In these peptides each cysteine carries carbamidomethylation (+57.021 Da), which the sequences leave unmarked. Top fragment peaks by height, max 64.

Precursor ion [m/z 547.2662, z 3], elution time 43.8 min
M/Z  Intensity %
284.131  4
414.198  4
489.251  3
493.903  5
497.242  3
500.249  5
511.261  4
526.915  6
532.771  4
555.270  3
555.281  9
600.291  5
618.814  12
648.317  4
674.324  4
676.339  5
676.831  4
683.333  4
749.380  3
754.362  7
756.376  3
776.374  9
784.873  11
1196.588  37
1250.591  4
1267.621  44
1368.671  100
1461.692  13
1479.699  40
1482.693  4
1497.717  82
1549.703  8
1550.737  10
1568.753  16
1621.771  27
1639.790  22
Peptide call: AAETASGYIQHHLQN, probability 99%
Modified residues: none
Chemical formula: C70H106N22O24
Share of listed intensity explained: 75%
Bonds covered: 10 of 14
Observed mass: 1638.777 Da
Specificity: one end was not made by the enzyme
Residues the ladder does not order: G7-I9, H12-Q14
Peaks accounted for: 511.26: y4, 555.28: y9^2+, 648.32: y5, 754.36: b14^2+, 776.37: y6, 784.87: y14^2+, 1196.59: y10, 1250.59: y11-NH3, 1267.62: y11, 1368.67: y12, 1479.70: y13-H2O, 1497.72: y13, 1550.74: y14-H2O, 1568.75: y14, 1639.79: p

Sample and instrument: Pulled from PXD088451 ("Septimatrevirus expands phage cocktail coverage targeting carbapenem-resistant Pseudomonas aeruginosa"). Proteins were subjected to digestion with trypsin. These spectra were measured on timsTOF HT.